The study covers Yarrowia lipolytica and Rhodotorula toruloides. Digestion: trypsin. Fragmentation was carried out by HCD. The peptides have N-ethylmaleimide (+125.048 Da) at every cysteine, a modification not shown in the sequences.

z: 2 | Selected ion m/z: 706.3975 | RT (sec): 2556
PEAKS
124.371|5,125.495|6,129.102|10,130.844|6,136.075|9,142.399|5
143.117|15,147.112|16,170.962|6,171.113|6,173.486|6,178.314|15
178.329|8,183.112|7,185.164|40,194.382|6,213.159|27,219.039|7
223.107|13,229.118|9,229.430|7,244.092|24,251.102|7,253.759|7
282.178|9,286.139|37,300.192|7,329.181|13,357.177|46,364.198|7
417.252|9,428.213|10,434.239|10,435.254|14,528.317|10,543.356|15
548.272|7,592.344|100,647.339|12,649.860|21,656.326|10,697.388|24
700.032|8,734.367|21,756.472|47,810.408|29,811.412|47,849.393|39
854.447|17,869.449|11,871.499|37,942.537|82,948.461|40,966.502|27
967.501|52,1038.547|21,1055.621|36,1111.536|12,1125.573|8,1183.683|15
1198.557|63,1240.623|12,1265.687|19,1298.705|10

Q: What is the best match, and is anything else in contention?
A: LDGAIADGRPLSVK
Chance of being right: 0.99

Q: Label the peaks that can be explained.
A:
  592.344 y12^2
  942.537 y9
  756.472 y7
  357.177 b4
  286.139 b3
  871.499 y8
  1055.621 y10
  966.502 b10
  244.092 internal DGA
  697.388 prec-H2O^2
  649.860 y13^2
  1265.687 b13
  147.112 y1
  543.356 y5
  1183.683 y12
  329.181 a4
  869.449 b9
  528.317 y10^2
  1298.705 y13
  656.326 b7
  129.102 y1-H2O
  229.118 b2
  300.192 internal LSV

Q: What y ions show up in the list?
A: y1, y5, y7, y8, y9, y10, y12 and y13.

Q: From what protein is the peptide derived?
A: FGENESH: predicted gene_9.175 protein (FGENESH: predicted gene_9.175, A0A0K3CJ51, Rhodotorula toruloides), residues 227 to 240 (shared; other genes: 2).